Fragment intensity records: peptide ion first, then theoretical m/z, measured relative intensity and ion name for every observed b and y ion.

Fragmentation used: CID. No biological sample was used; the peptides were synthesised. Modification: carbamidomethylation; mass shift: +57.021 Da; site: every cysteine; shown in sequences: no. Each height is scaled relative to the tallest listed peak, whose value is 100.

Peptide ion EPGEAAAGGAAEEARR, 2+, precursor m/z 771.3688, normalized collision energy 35
227.103	1	b2+
284.124	1	b3+
331.220	1	y2+
402.257	2	y3+
413.167	1	b4+
430.223	1	y8++
458.733	1	y9++
484.204	1	b5+
494.252	1	y10++
529.771	1	y11++
531.300	2	y4+
555.241	1	b6+
565.289	14	y12++
626.278	1	b7+
629.810	1	y13++
658.321	19	y14++
660.342	1	y5+
683.299	1	b8+
684.313	1	b15++
706.847	100	y15++
731.379	1	y6+
740.321	2	b9+
802.417	1	y7+
811.358	1	b10+
859.438	1	y8+
882.395	1	b11+
916.460	1	y9+
987.497	1	y10+
1011.438	1	b12+
1058.534	1	y11+
1129.571	1	y12+
1140.480	1	b13+
1211.517	1	b14+
1258.613	1	y13+
1367.619	2	b15+

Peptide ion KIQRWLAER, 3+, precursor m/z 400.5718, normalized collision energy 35
121.597	1	b2++
175.119	8	y1+
188.103	1	y3++
242.186	1	b2+
244.645	1	y4++
263.677	1	b4++
304.162	2	y2+
337.685	1	y5++
356.716	1	b5++
370.245	1	b3+
375.199	14	y3+
413.258	2	b6++
415.735	4	y6++
448.777	1	b7++
479.764	63	y7++
488.283	4	y4+
513.298	3	b8++
526.346	1	b4+
536.307	100	y8++
674.362	2	y5+
712.425	1	b5+
825.509	1	b6+
830.463	1	y6+
896.547	1	b7+

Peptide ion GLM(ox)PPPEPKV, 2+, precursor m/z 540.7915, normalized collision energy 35
171.113	1	b2+
246.181	1	y2+
285.168	1	y5++
318.148	20	b3+
333.695	2	y6++
343.234	10	y3+
382.221	2	y7++
415.201	2	b4+
455.739	71	y8++
472.277	1	y4+
482.252	27	b9++
512.254	7	b5+
512.281	7	y9++
569.329	1	y5+
609.307	1	b6+
666.382	4	y6+
738.349	8	b7+
763.435	100	y7+
835.402	2	b8+
910.470	2	y8+
963.497	3	b9+

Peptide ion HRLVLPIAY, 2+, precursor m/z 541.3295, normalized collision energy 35
182.081	5	y1+
253.118	7	y2+
294.167	1	b2+
310.206	1	b5++
358.732	18	b6++
366.202	1	y3+
407.251	1	b3+
415.274	37	b7++
450.793	100	b8++
463.255	21	y4+
472.800	1	y8++
506.320	12	b4+
576.339	10	y5+
619.404	30	b5+
675.408	1	y6+
716.457	1	b6+
788.492	1	y7+
829.541	16	b7+
900.578	8	b8+
944.593	1	y8+

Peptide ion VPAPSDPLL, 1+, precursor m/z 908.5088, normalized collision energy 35
268.166	2	b3+
342.239	12	y3+
365.218	1	b4+
452.250	2	b5+
457.266	4	y4+
544.298	1	y5+
567.277	100	b6+
641.350	76	y6+
664.330	1	b7+
712.388	17	y7+
777.414	26	b8+
809.440	17	y8+

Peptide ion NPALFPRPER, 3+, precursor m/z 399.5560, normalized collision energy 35
152.584	1	y2++
175.119	6	y1+
201.111	1	y3++
212.103	21	b2+
279.161	4	y4++
283.140	14	b3+
304.162	1	y2+
327.688	100	y5++
396.224	1	b4+
401.214	4	y3+
401.222	4	y6++
447.253	6	b8++
457.764	81	y7++
493.283	86	y8++
511.775	3	b9++
541.809	38	y9++
543.293	10	b5+
557.315	1	y4+
640.345	1	b6+
654.368	1	y5+
893.499	1	b8+

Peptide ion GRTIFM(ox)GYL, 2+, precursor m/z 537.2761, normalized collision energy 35
214.130	1	b2+
288.169	1	b5++
295.165	2	y2+
315.178	1	b3+
352.187	3	y3+
361.686	1	b6++
390.197	1	b7++
428.262	5	b4+
471.729	100	b8++
499.222	5	y4+
508.765	1	y8++
575.330	6	b5+
646.291	4	y5+
722.365	9	b6+
759.375	1	y6+
779.387	5	b7+
860.422	1	y7+
942.450	14	b8+

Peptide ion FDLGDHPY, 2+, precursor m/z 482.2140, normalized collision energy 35
182.081	1	y1+
263.103	45	b2+
266.114	1	y4++
279.134	8	y2+
343.151	1	b6++
351.166	6	y6++
376.187	13	b3+
391.677	1	b7++
408.680	1	y7++
416.193	5	y3+
433.208	3	b4+
531.220	10	y4+
548.235	3	b5+
588.241	64	y5+
685.294	7	b6+
701.325	100	y6+
782.347	1	b7+
816.352	12	y7+

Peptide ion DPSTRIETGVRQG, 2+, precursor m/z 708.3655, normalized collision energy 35
204.098	1	y2+
213.087	1	b2+
300.119	1	b3+
309.172	1	y6++
360.199	1	y3+
400.201	1	b7++
401.167	1	b4+
430.235	1	y8++
459.267	1	y4+
479.235	1	b9++
508.286	1	y9++
516.289	1	y5+
528.770	1	b10++
557.268	1	b5+
558.810	1	y10++
602.326	1	y11++
606.820	1	b11++
617.337	1	y6+
650.852	100	y12++
670.352	4	b6+
670.849	4	b12++
746.379	1	y7+
799.394	1	b7+
859.463	1	y8+
900.442	1	b8+
957.464	1	b9+
1015.564	1	y9+
1056.532	1	b10+
1116.612	1	y10+
1203.644	1	y11+
1212.633	1	b11+

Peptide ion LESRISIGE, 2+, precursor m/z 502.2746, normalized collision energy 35
148.060	3	y1+
205.082	31	y2+
243.134	27	b2+
300.179	1	b5++
318.166	8	y3+
330.166	3	b3+
343.695	2	b6++
381.211	1	y7++
400.237	5	b7++
405.198	10	y4+
428.748	5	b8++
445.733	3	y8++
486.267	12	b4+
518.282	9	y5+
599.351	20	b5+
674.383	5	y6+
686.383	18	b6+
761.415	100	y7+
799.467	74	b7+
856.489	13	b8+
890.458	9	y8+

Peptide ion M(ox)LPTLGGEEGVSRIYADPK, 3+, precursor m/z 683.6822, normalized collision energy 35
244.166	4	y2+
261.127	6	b2+
297.150	1	y5++
358.180	1	b3+
359.193	1	y3+
430.230	1	y4+
431.743	1	y7++
459.227	1	b4+
475.259	1	y8++
553.304	1	y10++
572.311	2	b5+
593.293	1	y5+
617.825	1	y11++
629.333	1	b6+
672.335	4	b13++
706.377	1	y6+
710.857	1	y13++
728.877	1	b14++
739.368	9	y14++
795.910	2	y15++
810.409	1	b15++
815.397	1	b8+
845.927	1	b16++
846.434	2	y16++
862.478	1	y7+
894.960	100	y17++
903.441	9	b17++
944.439	1	b9+
951.967	2	b18++
1001.461	1	b10+
1048.579	1	y9+
1100.529	1	b11+
1234.643	1	y11+
1343.662	1	b13+
1456.746	1	b14+